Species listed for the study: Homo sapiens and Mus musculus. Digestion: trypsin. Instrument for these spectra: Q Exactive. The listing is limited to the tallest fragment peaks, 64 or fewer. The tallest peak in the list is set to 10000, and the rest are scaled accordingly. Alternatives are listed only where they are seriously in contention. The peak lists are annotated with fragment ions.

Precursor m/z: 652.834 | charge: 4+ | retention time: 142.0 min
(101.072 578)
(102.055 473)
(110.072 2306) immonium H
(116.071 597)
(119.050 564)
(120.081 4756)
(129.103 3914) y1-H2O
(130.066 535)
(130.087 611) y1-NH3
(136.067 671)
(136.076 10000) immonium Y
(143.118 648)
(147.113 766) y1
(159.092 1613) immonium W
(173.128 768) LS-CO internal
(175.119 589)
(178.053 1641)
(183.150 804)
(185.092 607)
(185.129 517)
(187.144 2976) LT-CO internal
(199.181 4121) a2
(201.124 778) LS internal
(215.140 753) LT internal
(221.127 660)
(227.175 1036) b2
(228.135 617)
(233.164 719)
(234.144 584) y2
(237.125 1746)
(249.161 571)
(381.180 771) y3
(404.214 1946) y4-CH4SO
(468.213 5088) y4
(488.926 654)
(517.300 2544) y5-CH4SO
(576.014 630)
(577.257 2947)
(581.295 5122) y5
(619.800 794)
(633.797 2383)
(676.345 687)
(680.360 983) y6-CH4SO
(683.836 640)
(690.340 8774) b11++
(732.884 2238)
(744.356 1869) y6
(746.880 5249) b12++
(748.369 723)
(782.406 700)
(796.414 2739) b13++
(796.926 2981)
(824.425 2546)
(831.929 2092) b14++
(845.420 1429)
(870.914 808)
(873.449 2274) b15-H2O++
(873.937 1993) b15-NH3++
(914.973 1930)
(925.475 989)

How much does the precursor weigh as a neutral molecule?
2607.307 Da, from (m/z − 1.00728) × 4.

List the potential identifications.
IIDWDRLTHNDIVATTYLSM(ox)SK, probability 0.99

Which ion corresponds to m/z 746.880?
m/z 746.880 represents b12++, namely the first 12 residues (IIDWDRLTHNDI), charge 2+.